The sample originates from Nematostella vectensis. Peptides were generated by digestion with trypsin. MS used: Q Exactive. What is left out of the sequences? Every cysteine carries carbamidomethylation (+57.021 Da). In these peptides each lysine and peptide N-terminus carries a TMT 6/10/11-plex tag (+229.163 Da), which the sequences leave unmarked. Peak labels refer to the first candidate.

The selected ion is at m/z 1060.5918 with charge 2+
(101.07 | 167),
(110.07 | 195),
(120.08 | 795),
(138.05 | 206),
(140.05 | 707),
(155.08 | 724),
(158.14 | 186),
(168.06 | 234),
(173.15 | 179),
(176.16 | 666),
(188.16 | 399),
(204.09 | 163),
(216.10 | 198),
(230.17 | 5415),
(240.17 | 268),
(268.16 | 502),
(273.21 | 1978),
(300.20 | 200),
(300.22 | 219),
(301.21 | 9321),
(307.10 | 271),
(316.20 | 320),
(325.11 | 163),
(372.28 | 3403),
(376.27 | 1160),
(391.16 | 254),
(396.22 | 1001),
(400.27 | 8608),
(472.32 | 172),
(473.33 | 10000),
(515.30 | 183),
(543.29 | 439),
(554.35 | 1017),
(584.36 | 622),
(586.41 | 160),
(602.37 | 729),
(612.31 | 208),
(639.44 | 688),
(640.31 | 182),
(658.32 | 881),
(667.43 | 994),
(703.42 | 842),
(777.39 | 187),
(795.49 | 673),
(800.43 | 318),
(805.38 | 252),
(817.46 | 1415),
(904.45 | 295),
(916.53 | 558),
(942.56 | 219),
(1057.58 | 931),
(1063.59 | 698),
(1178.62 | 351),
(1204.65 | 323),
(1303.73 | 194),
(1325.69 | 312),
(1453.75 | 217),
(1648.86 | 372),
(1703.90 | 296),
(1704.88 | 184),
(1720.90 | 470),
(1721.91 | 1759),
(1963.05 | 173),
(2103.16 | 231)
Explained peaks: 473.33 is y2; 301.21 is b1; 400.27 is b2; 230.17 is tag ion; 372.28 is a2; 273.21 is a1; 817.46 is y5; 376.27 is y1; 554.35 is b4; 396.22 is int PGIQ; 667.43 is b5; 1057.58 is b8; 658.32 is int PGIQFD; 703.42 is y4; 120.08 is immonium F; 602.37 is y3; 155.08 is int PG; 1063.59 is y7; 639.44 is a5; 795.49 is b6; 584.36 is y3-H2O; 916.53 is y6; 268.16 is int PGI; 1720.90 is y13; 543.29 is int PGIQF; 1178.62 is y8; 1204.65 is b9; 800.43 is y5-NH3; 1325.69 is y9; 391.16 is int QFD; 942.56 is b7; 1453.75 is y10; 216.10 is int NT; 1303.73 is b10; 101.07 is immonium Q
Hits:
1) AVPGIQFDFVNTEPK | 99%
Modified residues: only the fixed ones
Precursor error: -1.4 ppm
Matched intensity: 86%
Cleavages seen: 13 of 14
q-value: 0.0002
Protein's organism: Nematostella vectensis
Neutral mass: 2119.169 Da
Stretches of unproven order: P3-G4